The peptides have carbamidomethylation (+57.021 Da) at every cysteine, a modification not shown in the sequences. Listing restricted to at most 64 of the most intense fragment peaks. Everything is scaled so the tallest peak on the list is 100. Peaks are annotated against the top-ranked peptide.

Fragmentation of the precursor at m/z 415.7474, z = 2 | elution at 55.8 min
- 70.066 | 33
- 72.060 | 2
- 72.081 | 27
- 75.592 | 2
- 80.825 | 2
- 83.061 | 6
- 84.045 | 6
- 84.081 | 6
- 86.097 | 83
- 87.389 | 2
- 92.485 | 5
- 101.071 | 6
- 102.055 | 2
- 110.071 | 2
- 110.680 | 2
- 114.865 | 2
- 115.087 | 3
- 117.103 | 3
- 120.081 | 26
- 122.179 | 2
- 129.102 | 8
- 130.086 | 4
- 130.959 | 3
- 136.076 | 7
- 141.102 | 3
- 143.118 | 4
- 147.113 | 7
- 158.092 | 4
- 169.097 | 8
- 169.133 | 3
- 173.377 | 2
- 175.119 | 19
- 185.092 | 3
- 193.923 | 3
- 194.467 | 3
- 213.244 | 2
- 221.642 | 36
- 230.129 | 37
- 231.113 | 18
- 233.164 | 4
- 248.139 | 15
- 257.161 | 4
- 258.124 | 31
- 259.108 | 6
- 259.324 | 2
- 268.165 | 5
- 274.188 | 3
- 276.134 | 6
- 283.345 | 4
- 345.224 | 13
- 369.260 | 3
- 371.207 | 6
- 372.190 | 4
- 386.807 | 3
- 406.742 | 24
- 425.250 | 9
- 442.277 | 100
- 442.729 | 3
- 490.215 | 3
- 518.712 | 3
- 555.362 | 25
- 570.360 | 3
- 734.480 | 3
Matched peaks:
| m/z | ion |
|---|---|
| 70.066 | imm. P |
| 72.081 | imm. V |
| 84.045 | imm. Q-NH3 |
| 86.097 | imm. L/I |
| 101.071 | a1 |
| 120.081 | imm. F |
| 141.102 | internal PA-CO |
| 158.092 | y1-NH3 |
| 169.097 | internal PA |
| 175.119 | y1 |
| 221.642 | y4++ |
| 248.139 | a2 |
| 257.161 | y2-NH3 |
| 258.124 | b2-H2O |
| 259.108 | b2-NH3 |
| 268.165 | internal PAV |
| 274.188 | y2 |
| 276.134 | b2 |
| 345.224 | y3 |
| 371.207 | b3-H2O |
| 372.190 | b3-NH3 |
| 406.742 | precursor-H2O++ |
| 425.250 | y4-NH3 |
| 442.277 | y4 |
| 555.362 | y5 |
Proposed peptides:
  QFLPAVR (confidence 0.85)
  QFIPAVR (confidence 0.10)
Monoisotopic mass: 829.4810 Da
Precursor mass error: -0.9 ppm
Bonds covered: 5 of 6

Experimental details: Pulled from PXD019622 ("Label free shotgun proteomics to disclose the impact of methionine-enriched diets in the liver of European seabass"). The sample material stems from Dicentrarchus labrax. Sample conditions: material: liver; time: 85 days of feeding. The peptides come from proteins digested with trypsin. The peptides were measured on Q Exactive.